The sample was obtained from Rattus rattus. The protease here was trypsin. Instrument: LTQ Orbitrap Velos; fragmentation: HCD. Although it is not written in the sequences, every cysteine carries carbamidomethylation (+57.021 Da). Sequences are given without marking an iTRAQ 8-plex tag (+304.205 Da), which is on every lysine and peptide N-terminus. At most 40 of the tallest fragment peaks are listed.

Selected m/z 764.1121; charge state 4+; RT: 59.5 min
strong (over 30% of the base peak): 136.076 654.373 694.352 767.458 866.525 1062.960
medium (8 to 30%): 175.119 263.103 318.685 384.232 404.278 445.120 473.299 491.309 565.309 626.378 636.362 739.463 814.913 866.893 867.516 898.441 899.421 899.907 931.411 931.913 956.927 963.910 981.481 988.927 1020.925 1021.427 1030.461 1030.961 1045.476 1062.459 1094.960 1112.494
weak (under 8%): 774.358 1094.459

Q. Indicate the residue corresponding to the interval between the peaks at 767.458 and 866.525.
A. With a residue mass of 99.068, valine (V) matches the gap of 99.067.

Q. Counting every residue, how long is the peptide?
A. 22 amino acid residues.

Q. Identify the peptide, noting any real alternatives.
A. {"VSYLVFDEADRM(ox)FDM(ox)GFEYQVR": 0.99}

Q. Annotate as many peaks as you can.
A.
136.076,immonium Y
175.119,y1
263.103,internal FD
384.232,y3-H2O
404.278,b1
473.299,b2-H2O
491.309,b2
565.309,y4
626.378,a3
636.362,b3-H2O
654.373,b3
694.352,y5
739.463,a4
767.458,b4
866.525,b5
867.516,b5 iso1
898.441,y7
981.481,y8-CH4SO
988.927,y16-CH4SO++
1020.925,y16++
1021.427,y16++ iso1
1045.476,y8
1062.459,y17-CH4SO++
1062.960,y17-CH4SO++ iso1
1094.459,y17++
1094.960,y17++ iso1

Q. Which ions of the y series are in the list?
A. y1, y4, y5, y7, y8, y16 and y17.

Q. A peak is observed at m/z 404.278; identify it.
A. m/z: 404.278 | Ion: b1 | Description: the first residue (V), charge 1+